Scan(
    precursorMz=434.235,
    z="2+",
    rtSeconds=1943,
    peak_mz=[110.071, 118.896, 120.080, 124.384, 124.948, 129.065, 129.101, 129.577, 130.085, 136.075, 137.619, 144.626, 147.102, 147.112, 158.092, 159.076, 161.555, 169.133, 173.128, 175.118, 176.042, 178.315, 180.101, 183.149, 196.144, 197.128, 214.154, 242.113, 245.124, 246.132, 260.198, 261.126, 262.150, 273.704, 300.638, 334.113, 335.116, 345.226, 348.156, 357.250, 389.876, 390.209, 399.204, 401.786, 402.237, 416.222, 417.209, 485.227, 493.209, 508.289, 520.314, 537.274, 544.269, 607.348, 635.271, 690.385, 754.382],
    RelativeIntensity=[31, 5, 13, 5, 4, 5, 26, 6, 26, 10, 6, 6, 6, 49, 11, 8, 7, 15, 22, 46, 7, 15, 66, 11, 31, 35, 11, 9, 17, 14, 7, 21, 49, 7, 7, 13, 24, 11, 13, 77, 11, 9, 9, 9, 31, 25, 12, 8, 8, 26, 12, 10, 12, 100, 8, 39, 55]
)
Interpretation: LM(ox)SYPIK [confident]
Molecular formula: C40H66N8O11S; Calculated monoisotopic mass: 866.4572 Da; Explained intensity: 45%; Bond coverage: 6 of 6; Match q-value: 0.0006; Order taken from the database: none
Ions assigned:
ion	m/z
y1-H2O	129.10
y1-NH3	130.09
imm Y	136.08
y1	147.11
b2-CH4SO	197.13
y2	260.20
b2	261.13
b3	348.16
y3	357.25
parent-CH4SO++	402.24
b4-H2O	493.21
y4	520.31
y5	607.35
y6-CH4SO	690.39
y6	754.38

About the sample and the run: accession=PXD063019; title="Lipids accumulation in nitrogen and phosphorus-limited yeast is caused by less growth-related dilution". The study covers Yarrowia lipolytica and Rhodotorula toruloides. Experimental condition: strain: IFO0880; material: cells; method: label-free data-dependent acquisition, Orbitrap Fusion Lumos. The digest was prepared with trypsin. Dissociation method: HCD.